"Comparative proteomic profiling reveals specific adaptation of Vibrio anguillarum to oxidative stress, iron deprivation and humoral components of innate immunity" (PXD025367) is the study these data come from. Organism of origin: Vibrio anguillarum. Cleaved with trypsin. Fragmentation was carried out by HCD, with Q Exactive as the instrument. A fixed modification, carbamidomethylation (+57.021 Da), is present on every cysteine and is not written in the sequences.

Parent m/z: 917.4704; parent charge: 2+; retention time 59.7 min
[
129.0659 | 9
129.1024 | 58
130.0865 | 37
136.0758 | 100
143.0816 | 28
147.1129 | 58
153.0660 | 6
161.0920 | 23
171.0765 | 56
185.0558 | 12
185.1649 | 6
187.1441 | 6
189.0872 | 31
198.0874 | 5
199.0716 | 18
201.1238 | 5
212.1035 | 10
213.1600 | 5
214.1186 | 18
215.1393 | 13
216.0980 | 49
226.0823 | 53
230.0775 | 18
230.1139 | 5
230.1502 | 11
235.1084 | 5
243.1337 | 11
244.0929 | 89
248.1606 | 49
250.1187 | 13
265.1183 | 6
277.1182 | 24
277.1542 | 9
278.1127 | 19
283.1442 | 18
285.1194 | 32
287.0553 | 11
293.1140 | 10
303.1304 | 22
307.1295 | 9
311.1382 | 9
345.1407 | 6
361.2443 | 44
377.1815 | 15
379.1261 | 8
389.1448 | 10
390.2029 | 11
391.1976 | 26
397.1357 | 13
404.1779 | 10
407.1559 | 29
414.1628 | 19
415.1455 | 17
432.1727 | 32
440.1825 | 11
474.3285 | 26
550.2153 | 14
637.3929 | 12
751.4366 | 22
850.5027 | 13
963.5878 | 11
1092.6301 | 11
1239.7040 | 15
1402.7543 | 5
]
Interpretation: STNEYFELVNYLLTK
Probability correct: 99%
Modified residues: none; Molecular formula: C85H128N18O27; Calculated mass: 1832.9196 Da; Precursor mass error: +3.6 ppm; Explained intensity: 87%; Backbone bonds with an ion: 13 of 14; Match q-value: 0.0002; Observed mass: 1832.926 Da
Peak annotations: 147.1129 -> y1 | 248.1606 -> y2 | 361.2443 -> y3 | 474.3285 -> y4 | 637.3929 -> y5 | 751.4366 -> y6 | 850.5027 -> y7 | 963.5878 -> y8 | 1092.6301 -> y9 | 1239.7040 -> y10 | 1402.7543 -> y11 | 189.0872 -> b2 | 303.1304 -> b3 | 432.1727 -> b4 | 129.1024 -> y1-H2O | 130.0865 -> y1-NH3 | 230.1502 -> y2-H2O | 171.0765 -> b2-H2O | 285.1194 -> b3-H2O | 414.1628 -> b4-H2O | 415.1455 -> b4-NH3 | 161.0920 -> a2 | 404.1779 -> a4 | 185.1649 -> LV-CO internal | 187.1441 -> LT-CO internal | 198.0874 -> TN-H2O internal | 213.1600 -> LV internal | 214.1186 -> VN internal | 215.1393 -> LT internal | 216.0980 -> TN internal | 226.0823 -> NE-H2O internal | 243.1337 -> EL internal | 244.0929 -> NE internal | 250.1187 -> NY-CO internal | 265.1183 -> EY-CO internal | 277.1182 -> FE internal | 277.1542 -> YL internal | 278.1127 -> NY internal | 283.1442 -> YF-CO internal | 293.1140 -> EY internal | 311.1382 -> YF internal | 345.1407 -> TNE internal | 377.1815 -> VNY internal | 389.1448 -> NEY-H2O internal | 390.2029 -> FEL internal | 391.1976 -> NYL internal | 407.1559 -> NEY internal | 440.1825 -> EYF internal | 136.0758 -> Y immonium